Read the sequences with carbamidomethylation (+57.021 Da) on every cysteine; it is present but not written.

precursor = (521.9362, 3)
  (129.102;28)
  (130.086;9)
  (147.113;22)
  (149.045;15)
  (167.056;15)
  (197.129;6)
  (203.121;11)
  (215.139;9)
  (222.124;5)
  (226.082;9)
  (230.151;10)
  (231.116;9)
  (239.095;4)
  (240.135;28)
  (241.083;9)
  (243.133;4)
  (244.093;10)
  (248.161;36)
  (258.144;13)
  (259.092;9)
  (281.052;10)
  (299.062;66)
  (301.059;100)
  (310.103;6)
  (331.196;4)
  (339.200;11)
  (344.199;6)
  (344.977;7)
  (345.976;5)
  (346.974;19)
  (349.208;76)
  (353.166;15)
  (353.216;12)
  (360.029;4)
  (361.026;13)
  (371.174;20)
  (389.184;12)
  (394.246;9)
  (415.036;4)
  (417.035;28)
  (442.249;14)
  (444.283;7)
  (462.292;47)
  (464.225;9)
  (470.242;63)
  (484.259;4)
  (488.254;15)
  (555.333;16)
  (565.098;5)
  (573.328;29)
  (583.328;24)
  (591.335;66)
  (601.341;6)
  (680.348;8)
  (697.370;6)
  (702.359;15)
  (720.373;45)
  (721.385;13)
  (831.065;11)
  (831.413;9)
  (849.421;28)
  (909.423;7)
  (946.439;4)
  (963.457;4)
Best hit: EKMVLNEEEITTK (99%)
Explained intensity: 61%
Bond coverage: 11 of 12
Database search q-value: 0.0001
From protein: Merozoite surface protein 1 (MSP1, Q8I0U8)
Protein positions: 49-61
Taxon: Plasmodium falciparum
Measured neutral mass: 1562.787 Da
Residues whose order the peaks leave open: E1-K2
Matched peaks: 129.10 [y1-H2O]; 130.09 [y1-NH3]; 147.11 [y1]; 197.13 [int. IT-H2O]; 203.12 [int. MV-CO]; 215.14 [int. IT]; 226.08 [int. NE-H2O]; 230.15 [a2]; 231.12 [int. MV]; 240.14 [b2-H2O]; 241.08 [int. EE-H2O]; 243.13 [int. EI]; 244.09 [int. NE]; 248.16 [y2]; 258.14 [b2]; 259.09 [int. EE]; 331.20 [y3-H2O]; 344.20 [int. MVL]; 349.21 [y3]; 371.17 [b3-H2O]; 389.18 [b3]; 444.28 [y4-H2O]; 462.29 [y4]; 470.24 [b4-H2O]; 488.25 [b4]; 573.33 [y5-H2O]; 583.33 [b5-H2O]; 591.34 [y5]; 601.34 [b5]; 697.37 [b6-H2O]; 720.37 [y6]; 831.41 [y7-H2O]; 849.42 [y7]; 946.44 [y8-NH3]; 963.46 [y8]

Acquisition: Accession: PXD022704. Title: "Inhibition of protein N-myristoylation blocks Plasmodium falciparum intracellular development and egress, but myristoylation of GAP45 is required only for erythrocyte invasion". The sample under study is from Plasmodium falciparum 3D7. The sample: strain: 3D7; material: schizont-stage parasites (saponin-lysed infected erythrocytes); treatment: vehicle (DMSO); time: 11 hours labelling, 34 to 45 hours post-invasion; medium: RPMI 1640 with Albumax II; extract: YnMyr-labelled proteins, neutravidin enriched. The protease used was trypsin. These spectra were measured on Q Exactive.